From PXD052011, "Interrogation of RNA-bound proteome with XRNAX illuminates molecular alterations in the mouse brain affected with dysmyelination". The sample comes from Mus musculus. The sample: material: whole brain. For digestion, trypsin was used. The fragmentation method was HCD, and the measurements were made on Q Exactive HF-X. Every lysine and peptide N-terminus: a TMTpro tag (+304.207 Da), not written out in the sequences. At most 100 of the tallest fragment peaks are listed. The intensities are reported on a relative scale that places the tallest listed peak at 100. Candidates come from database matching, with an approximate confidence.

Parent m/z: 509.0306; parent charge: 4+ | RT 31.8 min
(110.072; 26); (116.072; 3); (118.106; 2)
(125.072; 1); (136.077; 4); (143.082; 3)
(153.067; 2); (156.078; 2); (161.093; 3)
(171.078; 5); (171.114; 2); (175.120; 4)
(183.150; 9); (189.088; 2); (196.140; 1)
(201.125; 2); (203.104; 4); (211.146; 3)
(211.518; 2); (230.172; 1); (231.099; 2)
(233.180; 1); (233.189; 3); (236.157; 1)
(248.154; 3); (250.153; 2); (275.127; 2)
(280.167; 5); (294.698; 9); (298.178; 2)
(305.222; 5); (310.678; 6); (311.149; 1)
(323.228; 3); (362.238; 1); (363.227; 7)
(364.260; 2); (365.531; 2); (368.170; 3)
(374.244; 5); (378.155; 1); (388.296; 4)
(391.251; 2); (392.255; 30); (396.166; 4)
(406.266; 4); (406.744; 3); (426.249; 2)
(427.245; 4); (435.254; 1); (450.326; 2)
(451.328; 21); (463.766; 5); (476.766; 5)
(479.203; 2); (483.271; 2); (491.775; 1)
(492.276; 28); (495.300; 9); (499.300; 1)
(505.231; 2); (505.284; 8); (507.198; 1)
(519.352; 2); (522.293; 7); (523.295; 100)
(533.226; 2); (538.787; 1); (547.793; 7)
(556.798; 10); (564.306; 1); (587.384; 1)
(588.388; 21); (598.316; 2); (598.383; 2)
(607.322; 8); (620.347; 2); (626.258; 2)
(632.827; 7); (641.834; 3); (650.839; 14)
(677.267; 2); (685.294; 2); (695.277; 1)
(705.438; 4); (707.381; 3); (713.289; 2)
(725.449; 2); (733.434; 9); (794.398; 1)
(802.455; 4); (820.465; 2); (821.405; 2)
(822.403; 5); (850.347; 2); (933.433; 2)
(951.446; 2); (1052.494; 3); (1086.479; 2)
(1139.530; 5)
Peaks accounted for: 451.328: y1 +K | 588.388: y2 +H | 294.698: y2++ | 725.449: y3 +H | 363.227: y3++ | 406.744: y4++ +S | 435.254: y5++ +G | 463.766: y6++ +G | 492.276: y7++ +G | 556.798: y8++ +E | 607.322: y9++ +T | 650.839: y10++ +S | 707.381: y11++ +L | 392.255: b1 +S | 523.295: b2 +M | 620.347: b3 +P | 733.434: b4 +L | 820.465: b5 +S | 426.249: y5-H2O++ | 483.271: y7-H2O++ | 547.793: y8-H2O++ | 598.316: y9-H2O++ | 641.834: y10-H2O++ | 505.284: b2-H2O | 802.455: b5-H2O | 364.260: a1 | 495.300: a2 | 705.438: a4 | 161.093: int. ST-CO | 171.078: int. ST-H2O | 183.150: int. PL-CO | 189.088: int. ST | 201.125: int. LS | 203.104: int. TE-CO | 211.146: int. PL | 231.099: int. TE | 275.127: int. HH | 280.167: int. PLS-H2O | 298.178: int. PLS | 110.072: imm H
Assignment: SMPLSTEGGGSHHK
Estimated probability: 99%
Chemical formula: C74[13C]14H143N21[15N]4O27S | Monoisotopic mass: 2032.0657 Da | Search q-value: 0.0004 | Protein: Heterogeneous nuclear ribonucleoprotein L-like (Hnrnpll, Q921F4) | Species: Mus musculus | Measured neutral mass: 2032.093 Da | Order not shown by the fragments: none